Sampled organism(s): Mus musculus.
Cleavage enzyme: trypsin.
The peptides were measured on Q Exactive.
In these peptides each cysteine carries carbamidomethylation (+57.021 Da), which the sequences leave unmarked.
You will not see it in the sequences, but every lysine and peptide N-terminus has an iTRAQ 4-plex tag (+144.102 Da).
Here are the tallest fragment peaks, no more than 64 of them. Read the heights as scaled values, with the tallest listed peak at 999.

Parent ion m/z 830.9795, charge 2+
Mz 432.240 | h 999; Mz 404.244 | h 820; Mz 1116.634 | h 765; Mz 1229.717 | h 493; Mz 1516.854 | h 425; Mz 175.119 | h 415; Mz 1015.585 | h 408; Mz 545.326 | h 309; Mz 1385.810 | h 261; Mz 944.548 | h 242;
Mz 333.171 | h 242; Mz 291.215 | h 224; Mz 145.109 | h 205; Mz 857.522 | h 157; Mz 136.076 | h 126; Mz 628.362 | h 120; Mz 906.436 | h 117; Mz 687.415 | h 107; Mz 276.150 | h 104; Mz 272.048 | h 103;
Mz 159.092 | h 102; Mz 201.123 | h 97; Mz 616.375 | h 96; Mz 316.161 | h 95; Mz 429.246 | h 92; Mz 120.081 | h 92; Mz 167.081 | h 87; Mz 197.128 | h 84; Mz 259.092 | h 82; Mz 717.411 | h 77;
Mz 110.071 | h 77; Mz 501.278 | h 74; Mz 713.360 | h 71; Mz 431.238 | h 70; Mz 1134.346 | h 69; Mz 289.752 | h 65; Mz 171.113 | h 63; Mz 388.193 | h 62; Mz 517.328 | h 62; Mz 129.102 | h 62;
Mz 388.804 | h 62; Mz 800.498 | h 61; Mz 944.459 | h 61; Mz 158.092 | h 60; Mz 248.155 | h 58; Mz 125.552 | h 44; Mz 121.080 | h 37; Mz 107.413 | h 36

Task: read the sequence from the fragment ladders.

From precursor m/z 830.9795 and charge 2+, the neutral mass comes to 1659.944 Da.

The y-ion series, read from the C-terminus, with a start of 19.018 (water plus a proton):
y1 175.119: +156.101 = R
y? 616.375: +441.256 = an unread stretch
y? 687.415: +71.040 = A
y? 800.498: +113.083 = L/I
y? 857.522: +57.024 = G
y? 944.548: +87.026 = S
y? 1015.585: +71.037 = A
y? 1116.634: +101.049 = T
y? 1229.717: +113.083 = L/I
y? 1385.810: +156.093 = a gap that fits R, or G + V (order open)
Remaining mass between the last y ion and MH+: 275.14 = M with the terminal +144.10

b series read N-terminus first; origin at a proton (1.007):
b1 276.150: +275.143 = M with the terminal +144.10
b2 333.171: +57.021 = G
b3 432.240: +99.069 = V
b4 545.326: +113.086 = L/I
b6 717.411: +172.085 = a gap that fits A + T (order open)

Result: MGVLTASGLA[gap 441.256]R, incomplete where a mass is shown. Each L may be isoleucine.

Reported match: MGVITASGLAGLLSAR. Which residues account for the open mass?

441.256: GLLSA, 441.259 by calculation
Its calculated mass is 1659.946 Da, and the precursor gives 1659.944.

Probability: 99%
Marked peaks: 175.119 is y1; 616.375 is y6; 687.415 is y7; 800.498 is y8; 857.522 is y9; 944.548 is y10; 1015.585 is y11; 1116.634 is y12; 1229.717 is y13; 1385.810 is y15; 276.150 is b1; 333.171 is b2; 432.240 is b3; 545.326 is b4; 717.411 is b6; 158.092 is y1-NH3; 316.161 is y3-NH3; 429.246 is y4-NH3; 628.362 is b5-H2O; 248.155 is a1; 404.244 is a3; 517.328 is a4; 171.113 is internal GL; 201.123 is internal LS; 145.109 is intact tag